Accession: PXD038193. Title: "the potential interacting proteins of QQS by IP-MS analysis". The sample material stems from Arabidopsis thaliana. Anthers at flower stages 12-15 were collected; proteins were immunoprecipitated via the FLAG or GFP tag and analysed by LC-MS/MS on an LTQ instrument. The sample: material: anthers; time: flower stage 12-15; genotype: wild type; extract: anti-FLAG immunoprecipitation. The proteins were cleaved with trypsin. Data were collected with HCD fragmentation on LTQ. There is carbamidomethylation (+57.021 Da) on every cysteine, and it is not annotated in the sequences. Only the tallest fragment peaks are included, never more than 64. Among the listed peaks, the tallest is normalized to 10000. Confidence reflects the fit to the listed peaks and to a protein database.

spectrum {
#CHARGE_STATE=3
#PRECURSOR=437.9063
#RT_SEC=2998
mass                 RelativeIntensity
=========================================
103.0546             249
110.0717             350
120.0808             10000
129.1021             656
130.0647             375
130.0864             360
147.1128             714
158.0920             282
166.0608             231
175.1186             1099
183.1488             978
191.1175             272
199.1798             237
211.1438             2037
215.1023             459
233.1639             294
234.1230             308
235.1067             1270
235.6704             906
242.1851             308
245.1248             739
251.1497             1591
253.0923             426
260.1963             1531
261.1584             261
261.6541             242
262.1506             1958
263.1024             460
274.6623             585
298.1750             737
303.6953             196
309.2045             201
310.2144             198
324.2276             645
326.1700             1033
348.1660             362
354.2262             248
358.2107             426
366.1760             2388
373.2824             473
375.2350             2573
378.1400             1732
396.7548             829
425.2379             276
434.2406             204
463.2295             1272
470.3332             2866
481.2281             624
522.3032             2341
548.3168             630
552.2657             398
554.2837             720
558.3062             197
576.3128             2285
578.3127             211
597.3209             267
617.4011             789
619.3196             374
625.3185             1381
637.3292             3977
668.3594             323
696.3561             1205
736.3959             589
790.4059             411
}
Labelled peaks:
175.12  y1 +R
262.15  y2 +S
375.24  y3 +L
522.30  y4 +F
261.65  y4(2+)
637.33  y5 +D
736.40  y6 +V
251.15  b2 +LH
366.18  b3 +D
463.23  b4 +P
576.31  b5 +L
790.41  b7 +VD
158.09  y1-NH3
245.12  y2-NH3
358.21  y3-NH3
619.32  y5-H2O
348.17  b3-H2O
558.31  b5-H2O
548.32  a5
183.15  PL-CO internal
211.14  PL internal
215.10  VD internal
233.16  FL-CO internal
235.11  DF-CO internal
253.09  HD internal
261.16  FL internal
263.10  DF internal
310.21  PLV internal
326.17  DPL internal
425.24  DPLV internal
110.07  H immonium
120.08  F immonium
Top hit: LHDPLVDFLSR (0.99)
Mods: none
Calculated monoisotopic mass: 1310.6983 Da
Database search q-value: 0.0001
Neutral mass: 1310.697 Da